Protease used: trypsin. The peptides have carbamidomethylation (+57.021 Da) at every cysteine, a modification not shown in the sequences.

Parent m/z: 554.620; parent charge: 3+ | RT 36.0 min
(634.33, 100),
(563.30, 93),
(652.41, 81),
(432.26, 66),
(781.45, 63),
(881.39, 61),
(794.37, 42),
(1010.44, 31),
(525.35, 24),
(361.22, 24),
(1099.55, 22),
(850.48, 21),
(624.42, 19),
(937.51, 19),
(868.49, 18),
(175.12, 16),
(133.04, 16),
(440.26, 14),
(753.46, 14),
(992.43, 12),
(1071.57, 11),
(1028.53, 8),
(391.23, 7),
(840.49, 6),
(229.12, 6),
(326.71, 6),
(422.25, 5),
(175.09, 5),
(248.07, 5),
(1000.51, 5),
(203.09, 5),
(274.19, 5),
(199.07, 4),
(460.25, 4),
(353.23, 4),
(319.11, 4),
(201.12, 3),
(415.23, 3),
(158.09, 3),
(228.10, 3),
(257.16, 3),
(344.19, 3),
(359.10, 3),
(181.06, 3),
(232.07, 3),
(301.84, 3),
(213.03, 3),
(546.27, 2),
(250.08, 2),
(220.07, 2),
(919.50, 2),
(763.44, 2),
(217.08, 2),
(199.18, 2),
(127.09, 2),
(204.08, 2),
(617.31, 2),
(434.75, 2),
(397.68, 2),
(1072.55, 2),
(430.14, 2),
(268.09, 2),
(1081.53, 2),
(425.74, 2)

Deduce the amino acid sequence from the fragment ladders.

Precursor: m/z 554.620; charge: 3+; neutral mass: 1660.838 Da.

y ions in order from the C-terminus, measured from water plus a proton (19.018):
y1 175.12: +156.10 = R
y2 274.19: +99.07 = V
y3 361.22: +87.03 = S
y4 432.26: +71.04 = A
y5 563.30: +131.04 = M
y6 634.33: +71.03 = A
y7 794.37: +160.04 = C(+57.02)
y8 881.39: +87.02 = S
y9 1010.44: +129.05 = E
From the last y ion to the whole peptide (MH+): 651.41 = an open gap

b-ion ladder, read starting at the N-terminus, from a single proton (1.007):
b? 353.23: +352.22 = an open gap
b? 440.26: +87.03 = S
b? 652.41: +212.15 = perhaps L/I + V (order unknown)
b? 781.45: +129.04 = E
b? 868.49: +87.04 = S
b? 1028.53: +160.04 = C(+57.02)
b? 1099.55: +71.02 = A

These steps get as far as (352.22 Da)S(212.15 Da)ESCAMASVR, leaving the gaps open.

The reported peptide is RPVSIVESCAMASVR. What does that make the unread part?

352.22 = RPV (calculated 352.222)
212.15 = IV (calculated 212.152)
Whole peptide: calculated 1660.839 Da, measured 1660.838.

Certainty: very strong, 99%
Explained peaks: {"y1": 175.12, "y2": 274.19, "y3": 361.22, "y4": 432.26, "y5": 563.30, "y6": 634.33, "y7": 794.37, "y7^2": 397.68, "y8": 881.39, "y9": 1010.44, "b3": 353.23, "b4": 440.26, "b6": 652.41, "b6^2": 326.71, "b7": 781.45, "b7^2": 391.23, "b8": 868.49, "b8^2": 434.75, "b9": 1028.53, "b10": 1099.55, "y1-NH3": 158.09, "y2-NH3": 257.16, "y3-NH3": 344.19, "y4-NH3": 415.23, "y5-NH3": 546.27, "y6-NH3": 617.31, "y9-H2O": 992.43, "b4-H2O": 422.25, "b7-H2O": 763.44, "b8-H2O": 850.48, "b8-H2O^2": 425.74, "b10-H2O": 1081.53, "a6": 624.42, "a7": 753.46, "a8": 840.49, "a10": 1071.57, "int(AM-CO)": 175.09, "int(ES-H2O)": 199.07, "int(SI)": 201.12, "int(AM)": 203.09, "int(CA-CO)": 204.08, "int(ES)": 217.08, "int(SC-CO)": 220.07, "int(VE)": 229.12, "int(CA)": 232.07, "int(SC)": 248.07, "int(SCA)": 319.11, "imm. C(cam)": 133.04}